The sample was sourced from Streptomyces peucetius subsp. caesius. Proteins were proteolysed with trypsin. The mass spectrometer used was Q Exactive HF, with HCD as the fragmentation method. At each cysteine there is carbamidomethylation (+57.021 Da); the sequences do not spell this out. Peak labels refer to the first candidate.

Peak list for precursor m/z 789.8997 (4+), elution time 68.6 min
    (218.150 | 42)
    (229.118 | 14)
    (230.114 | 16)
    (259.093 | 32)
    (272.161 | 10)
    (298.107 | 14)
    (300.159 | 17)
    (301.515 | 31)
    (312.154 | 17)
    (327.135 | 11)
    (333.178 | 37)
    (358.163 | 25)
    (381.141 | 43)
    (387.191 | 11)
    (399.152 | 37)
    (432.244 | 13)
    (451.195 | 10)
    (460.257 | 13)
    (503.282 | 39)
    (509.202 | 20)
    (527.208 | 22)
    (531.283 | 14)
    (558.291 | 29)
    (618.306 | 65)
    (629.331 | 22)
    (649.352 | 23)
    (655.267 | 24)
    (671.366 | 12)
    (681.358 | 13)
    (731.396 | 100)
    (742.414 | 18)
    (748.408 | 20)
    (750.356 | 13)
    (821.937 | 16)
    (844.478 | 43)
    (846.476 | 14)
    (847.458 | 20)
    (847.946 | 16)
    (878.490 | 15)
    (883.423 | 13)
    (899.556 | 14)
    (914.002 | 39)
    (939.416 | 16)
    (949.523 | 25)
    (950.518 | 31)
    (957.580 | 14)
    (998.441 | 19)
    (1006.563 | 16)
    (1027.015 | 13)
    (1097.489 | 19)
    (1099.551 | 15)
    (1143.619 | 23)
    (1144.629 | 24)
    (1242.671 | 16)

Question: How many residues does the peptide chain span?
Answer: Number of residues: 29.

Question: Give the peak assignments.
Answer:
mz,ion
218.150,y2
333.178,y3
432.244,y4
503.282,y5
618.306,y6
731.396,y7
844.478,y8
957.580,y9
1143.619,y11
1242.671,y12
298.107,b3
399.152,b4
527.208,b5
655.267,b6
1097.489,b10
381.141,b4-H2O
509.202,b5-H2O
229.118,VE internal
230.114,TQ internal
1144.629,y11 13C

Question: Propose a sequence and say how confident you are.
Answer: (-17.03)-QDATQQSQQVETMITNKVDALILDAVDAK
Estimated confidence: high

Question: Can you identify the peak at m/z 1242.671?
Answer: Ion y12 is the peak at m/z 1242.671: the last 12 residues (VDALILDAVDAK), charge 1+.

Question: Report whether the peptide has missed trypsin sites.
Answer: After K17; 1 in total.

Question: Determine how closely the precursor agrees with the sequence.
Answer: Theoretical m/z 789.8987; mass error +1.3 ppm.